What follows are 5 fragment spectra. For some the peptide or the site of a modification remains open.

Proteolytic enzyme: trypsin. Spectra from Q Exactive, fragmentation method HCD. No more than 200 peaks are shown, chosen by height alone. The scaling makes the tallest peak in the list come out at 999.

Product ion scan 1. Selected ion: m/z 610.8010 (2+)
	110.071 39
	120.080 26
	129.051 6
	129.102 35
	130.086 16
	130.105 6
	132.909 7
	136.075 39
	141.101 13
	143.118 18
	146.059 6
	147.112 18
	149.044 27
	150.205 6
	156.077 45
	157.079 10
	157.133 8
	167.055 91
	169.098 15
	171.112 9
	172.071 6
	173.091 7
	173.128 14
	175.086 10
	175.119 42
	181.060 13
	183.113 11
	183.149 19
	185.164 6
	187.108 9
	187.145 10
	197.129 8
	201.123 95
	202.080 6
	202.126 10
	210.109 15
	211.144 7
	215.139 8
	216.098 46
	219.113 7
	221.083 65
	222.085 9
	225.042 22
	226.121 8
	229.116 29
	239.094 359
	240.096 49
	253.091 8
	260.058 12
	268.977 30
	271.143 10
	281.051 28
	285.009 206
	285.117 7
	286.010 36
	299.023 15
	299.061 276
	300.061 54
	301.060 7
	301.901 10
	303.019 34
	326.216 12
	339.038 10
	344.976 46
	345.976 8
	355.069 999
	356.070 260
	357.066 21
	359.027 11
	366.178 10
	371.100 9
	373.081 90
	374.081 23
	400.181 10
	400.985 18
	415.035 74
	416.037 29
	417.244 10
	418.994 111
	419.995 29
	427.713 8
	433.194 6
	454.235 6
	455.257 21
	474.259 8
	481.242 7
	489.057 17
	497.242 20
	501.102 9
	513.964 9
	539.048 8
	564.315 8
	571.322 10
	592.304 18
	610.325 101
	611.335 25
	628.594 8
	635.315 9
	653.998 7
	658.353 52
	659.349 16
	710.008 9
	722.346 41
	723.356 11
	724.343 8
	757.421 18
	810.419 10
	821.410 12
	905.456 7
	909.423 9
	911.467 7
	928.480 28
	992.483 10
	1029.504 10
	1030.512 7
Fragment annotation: 175.12 is y1 | 417.24 is y3 | 635.32 is y5 | 722.35 is y6 | 821.41 is y7 | 992.48 is y9 | 229.12 is b2 | 400.18 is b4 | 571.32 is y5-CH4SO | 658.35 is y6-CH4SO | 757.42 is y7-CH4SO | 928.48 is y9-CH4SO | 481.24 is b5-H2O | 201.12 is a2 | 202.13 is a2 M+1 | 723.36 is y6 M+1
Possible identities:
- DLGNVSAM(+15.99)LER - 40%

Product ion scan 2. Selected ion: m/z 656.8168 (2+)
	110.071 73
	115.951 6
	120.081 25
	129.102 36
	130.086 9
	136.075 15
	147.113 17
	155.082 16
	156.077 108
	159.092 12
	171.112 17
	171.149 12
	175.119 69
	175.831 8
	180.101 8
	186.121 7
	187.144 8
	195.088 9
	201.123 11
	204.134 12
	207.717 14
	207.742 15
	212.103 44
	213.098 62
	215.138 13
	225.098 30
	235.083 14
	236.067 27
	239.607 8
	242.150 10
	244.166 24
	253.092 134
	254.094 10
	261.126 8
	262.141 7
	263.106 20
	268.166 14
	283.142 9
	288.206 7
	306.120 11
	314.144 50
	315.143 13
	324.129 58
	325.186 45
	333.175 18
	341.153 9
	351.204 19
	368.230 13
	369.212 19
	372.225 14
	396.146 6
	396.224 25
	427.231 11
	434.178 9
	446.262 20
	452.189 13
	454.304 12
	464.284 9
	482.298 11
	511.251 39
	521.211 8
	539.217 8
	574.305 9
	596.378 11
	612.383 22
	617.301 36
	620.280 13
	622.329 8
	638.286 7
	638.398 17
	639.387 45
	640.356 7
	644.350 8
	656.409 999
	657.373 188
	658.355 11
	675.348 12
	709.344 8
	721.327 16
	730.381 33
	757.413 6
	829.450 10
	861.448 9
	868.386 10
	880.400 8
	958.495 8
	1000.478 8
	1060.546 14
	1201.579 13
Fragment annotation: 156.08 is y1 | 213.10 is y2 | 314.14 is y3 | 427.23 is y4 | 574.31 is y5 | 675.35 is y6 | 861.45 is y8 | 1060.55 is y10 | 253.09 is b2 | 324.13 is b3 | 452.19 is b4 | 539.22 is b5 | 638.29 is b6 | 195.09 is y2-H2O | 235.08 is b2-H2O | 306.12 is b3-H2O | 434.18 is b4-H2O | 521.21 is b5-H2O | 620.28 is b6-H2O | 721.33 is b7-H2O | 868.39 is b8-H2O | 225.10 is a2 | 187.14 is int IT-CO | 201.12 is int VT | 215.14 is int IT | 110.07 is imm(H) | 120.08 is imm(F) | 254.09 is b2 M+1
Possible identities:
- DHAQSVTFITGH - 99%
Mods: none
Monoisotopic mass: 1311.6208 Da
Mass error: -1.3 ppm
Intensity explained: 26%
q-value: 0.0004

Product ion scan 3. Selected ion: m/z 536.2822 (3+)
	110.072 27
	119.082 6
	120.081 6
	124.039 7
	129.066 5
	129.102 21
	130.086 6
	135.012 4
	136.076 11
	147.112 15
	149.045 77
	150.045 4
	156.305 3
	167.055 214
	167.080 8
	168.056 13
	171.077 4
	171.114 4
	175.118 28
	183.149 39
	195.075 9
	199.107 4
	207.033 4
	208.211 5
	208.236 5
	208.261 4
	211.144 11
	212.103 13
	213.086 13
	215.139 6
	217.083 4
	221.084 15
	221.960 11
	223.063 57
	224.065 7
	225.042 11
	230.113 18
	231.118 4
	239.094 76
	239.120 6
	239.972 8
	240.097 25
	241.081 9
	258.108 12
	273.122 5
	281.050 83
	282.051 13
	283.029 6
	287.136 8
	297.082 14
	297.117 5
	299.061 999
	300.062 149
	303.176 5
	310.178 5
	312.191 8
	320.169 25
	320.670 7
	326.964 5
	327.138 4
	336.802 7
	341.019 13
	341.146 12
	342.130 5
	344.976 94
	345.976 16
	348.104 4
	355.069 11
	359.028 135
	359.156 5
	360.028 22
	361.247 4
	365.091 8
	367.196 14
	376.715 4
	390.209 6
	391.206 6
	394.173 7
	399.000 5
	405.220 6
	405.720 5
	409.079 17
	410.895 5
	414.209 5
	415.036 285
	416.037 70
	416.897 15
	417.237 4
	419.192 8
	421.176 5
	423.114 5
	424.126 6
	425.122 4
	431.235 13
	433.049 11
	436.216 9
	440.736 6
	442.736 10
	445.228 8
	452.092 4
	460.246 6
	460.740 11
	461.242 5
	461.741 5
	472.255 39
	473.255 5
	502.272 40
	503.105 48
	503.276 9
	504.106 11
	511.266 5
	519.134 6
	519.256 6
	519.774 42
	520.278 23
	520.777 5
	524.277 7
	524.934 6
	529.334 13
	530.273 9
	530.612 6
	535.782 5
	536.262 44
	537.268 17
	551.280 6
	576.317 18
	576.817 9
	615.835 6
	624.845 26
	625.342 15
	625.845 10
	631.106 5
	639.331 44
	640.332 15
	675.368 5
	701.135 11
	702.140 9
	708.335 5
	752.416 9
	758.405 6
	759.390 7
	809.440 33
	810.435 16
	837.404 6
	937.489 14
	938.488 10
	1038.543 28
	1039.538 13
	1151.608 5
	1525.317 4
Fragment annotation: 175.12 is y1 | 303.18 is y2 | 431.24 is y3 | 502.27 is y4 | 639.33 is y5 | 320.17 is y5++ | 752.42 is y6 | 376.72 is y6++ | 809.44 is y7 | 405.22 is y7++ | 937.49 is y8 | 1038.54 is y9 | 519.77 is y9++ | 576.32 is y10++ | 624.85 is y11++ | 416.90 is y11+++ | 675.37 is y12++ | 258.11 is b2 | 359.16 is b3 | 414.21 is y3-NH3 | 460.74 is y8-NH3++ | 511.27 is y9-NH3++ | 615.84 is y11-H2O++ | 241.08 is b2-NH3 | 341.15 is b3-H2O | 342.13 is b3-NH3 | 551.28 is b5-H2O | 837.40 is b8-H2O | 230.11 is a2 | 530.27 is precursor-H2O+++ | 110.07 is imm(H) | 231.12 is a2 M+1 | 320.67 is y5++ M+1 | 405.72 is y7++ M+1 | 461.24 is y8-NH3++ M+1 | 461.74 is y8-NH3++ M+2 | 503.28 is y4 M+1 | 520.28 is y9++ M+1 | 520.78 is y9++ M+2 | 530.61 is precursor-H2O+++ M+1 | 576.82 is y10++ M+1 | 625.34 is y11++ M+1 | 625.85 is y11++ M+2 | 640.33 is y5 M+1 | 938.49 is y8 M+1 | 1039.54 is y9 M+1
Possible identities:
- QETPITQGIHAQQR - 90%
Mods: none
Monoisotopic mass: 1605.8223 Da
Mass error: +1.5 ppm
Intensity explained: 17%
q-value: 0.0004

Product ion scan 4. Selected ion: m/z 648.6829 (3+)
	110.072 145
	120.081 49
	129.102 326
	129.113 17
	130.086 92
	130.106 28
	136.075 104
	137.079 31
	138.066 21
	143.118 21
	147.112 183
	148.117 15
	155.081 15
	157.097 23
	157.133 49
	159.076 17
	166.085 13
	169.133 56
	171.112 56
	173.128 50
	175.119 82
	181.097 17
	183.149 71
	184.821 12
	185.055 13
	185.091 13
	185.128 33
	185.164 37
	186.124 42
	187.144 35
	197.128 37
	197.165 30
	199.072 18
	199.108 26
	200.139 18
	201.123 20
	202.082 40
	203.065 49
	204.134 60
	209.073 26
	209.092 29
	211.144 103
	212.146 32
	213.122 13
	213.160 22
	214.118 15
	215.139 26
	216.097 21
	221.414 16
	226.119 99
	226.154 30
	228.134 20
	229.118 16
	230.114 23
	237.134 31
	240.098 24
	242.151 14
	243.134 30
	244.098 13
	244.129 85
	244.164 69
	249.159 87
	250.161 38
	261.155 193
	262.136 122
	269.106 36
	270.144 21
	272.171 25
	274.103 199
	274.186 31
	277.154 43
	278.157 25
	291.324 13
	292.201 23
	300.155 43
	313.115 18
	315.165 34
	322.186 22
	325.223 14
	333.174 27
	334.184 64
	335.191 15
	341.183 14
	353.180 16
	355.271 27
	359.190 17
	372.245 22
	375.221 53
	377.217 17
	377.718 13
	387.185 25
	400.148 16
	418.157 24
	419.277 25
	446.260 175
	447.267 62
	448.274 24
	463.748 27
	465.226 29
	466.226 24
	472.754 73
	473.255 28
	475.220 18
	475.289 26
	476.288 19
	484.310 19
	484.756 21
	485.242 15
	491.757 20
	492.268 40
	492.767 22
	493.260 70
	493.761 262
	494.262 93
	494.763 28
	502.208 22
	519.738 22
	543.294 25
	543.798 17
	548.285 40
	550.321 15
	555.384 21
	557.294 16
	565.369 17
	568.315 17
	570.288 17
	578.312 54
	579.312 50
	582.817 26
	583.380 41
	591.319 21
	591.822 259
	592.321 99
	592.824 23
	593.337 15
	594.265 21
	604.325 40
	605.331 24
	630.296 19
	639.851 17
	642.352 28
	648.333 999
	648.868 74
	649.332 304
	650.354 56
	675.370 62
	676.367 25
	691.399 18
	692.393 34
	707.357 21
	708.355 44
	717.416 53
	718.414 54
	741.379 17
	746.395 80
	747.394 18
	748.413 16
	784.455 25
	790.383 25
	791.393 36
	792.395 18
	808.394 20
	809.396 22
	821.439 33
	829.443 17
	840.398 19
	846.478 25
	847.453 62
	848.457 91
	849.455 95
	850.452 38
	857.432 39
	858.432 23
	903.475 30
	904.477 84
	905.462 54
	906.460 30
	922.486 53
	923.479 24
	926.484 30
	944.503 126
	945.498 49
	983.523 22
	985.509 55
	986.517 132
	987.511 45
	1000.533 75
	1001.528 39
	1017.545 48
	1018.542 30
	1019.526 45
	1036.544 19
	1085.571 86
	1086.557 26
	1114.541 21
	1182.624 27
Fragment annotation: 147.11 is y1 | 204.13 is y2 | 333.17 is y3 | 446.26 is y4 | 675.37 is y6 | 746.40 is y7 | 847.45 is y8 | 944.50 is y9 | 472.75 is y9++ | 355.27 is b3 | 484.31 is b4 | 583.38 is b5 | 784.46 is b7 | 1000.53 is b9 | 129.10 is y1-H2O | 130.09 is y1-NH3 | 186.12 is y2-H2O | 315.17 is y3-H2O | 557.29 is y5-NH3 | 829.44 is y8-H2O | 926.48 is y9-H2O | 463.75 is y9-H2O++ | 169.13 is b3-H2O++ | 565.37 is b5-H2O | 491.76 is b9-H2O++ | 741.38 is b14-NH3++ | 555.38 is a5 | 270.14 is int PTA | 300.16 is int LEG | 418.16 is int SNTD | 130.11 is y1-H2O M+1 | 148.12 is y1 M+1 | 447.27 is y4 M+1 | 448.27 is y4 M+2 | 473.26 is y9++ M+1 | 747.39 is y7 M+1 | 945.50 is y9 M+1 | 1001.53 is b9 M+1
Possible identities:
- KILEVSNTDPTATQLEGK - 99%
Mods: none
Monoisotopic mass: 1943.0211 Da
Mass error: +2.9 ppm
Intensity explained: 22%
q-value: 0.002

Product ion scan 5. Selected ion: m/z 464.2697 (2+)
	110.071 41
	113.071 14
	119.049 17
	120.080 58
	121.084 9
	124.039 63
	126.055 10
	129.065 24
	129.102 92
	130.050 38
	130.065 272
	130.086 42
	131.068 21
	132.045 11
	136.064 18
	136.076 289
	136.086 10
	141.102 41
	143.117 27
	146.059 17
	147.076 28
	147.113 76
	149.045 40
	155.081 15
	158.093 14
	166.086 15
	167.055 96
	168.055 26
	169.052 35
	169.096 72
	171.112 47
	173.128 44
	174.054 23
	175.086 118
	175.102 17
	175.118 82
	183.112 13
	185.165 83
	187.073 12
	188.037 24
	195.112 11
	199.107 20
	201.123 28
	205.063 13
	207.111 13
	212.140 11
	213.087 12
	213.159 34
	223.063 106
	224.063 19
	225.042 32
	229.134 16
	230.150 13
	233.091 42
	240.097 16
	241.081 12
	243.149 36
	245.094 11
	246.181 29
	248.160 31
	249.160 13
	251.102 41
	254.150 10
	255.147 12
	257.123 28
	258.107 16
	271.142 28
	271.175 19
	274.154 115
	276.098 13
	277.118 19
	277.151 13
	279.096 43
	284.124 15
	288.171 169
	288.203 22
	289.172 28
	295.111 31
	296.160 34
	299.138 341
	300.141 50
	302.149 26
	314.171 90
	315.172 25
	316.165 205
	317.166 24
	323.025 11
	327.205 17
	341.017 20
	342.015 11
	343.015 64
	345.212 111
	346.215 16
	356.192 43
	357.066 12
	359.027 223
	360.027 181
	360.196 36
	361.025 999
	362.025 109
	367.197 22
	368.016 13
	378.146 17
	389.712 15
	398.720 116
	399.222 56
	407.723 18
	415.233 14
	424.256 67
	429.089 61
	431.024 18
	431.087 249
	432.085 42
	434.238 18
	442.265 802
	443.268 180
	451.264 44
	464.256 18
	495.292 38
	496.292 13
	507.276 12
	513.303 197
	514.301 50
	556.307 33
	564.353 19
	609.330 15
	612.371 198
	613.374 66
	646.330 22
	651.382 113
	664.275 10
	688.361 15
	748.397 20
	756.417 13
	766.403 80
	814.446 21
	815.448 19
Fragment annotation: 147.11 is y1 | 248.16 is y2 | 345.21 is y3 | 442.27 is y4 | 513.30 is y5 | 612.37 is y6 | 814.45 is y7 | 407.72 is y7++ | 316.17 is b2 | 415.23 is b3 | 129.10 is y1-H2O | 130.09 is y1-NH3 | 230.15 is y2-H2O | 327.21 is y3-H2O | 424.26 is y4-H2O | 495.29 is y5-H2O | 398.72 is y7-H2O++ | 288.17 is a2 | 296.16 is int PPT | 367.20 is int APPT | 289.17 is a2 M+1 | 317.17 is b2 M+1 | 346.22 is y3 M+1 | 399.22 is y7-H2O++ M+1 | 443.27 is y4 M+1 | 496.29 is y5-H2O M+1 | 514.30 is y5 M+1 | 613.37 is y6 M+1 | 815.45 is y7 M+1
Possible identities:
- LW(+15.99)VAPPTK - 90%
Mods: oxidation on W2
Monoisotopic mass: 926.5226 Da
Mass error: +2.5 ppm
Intensity explained: 32%
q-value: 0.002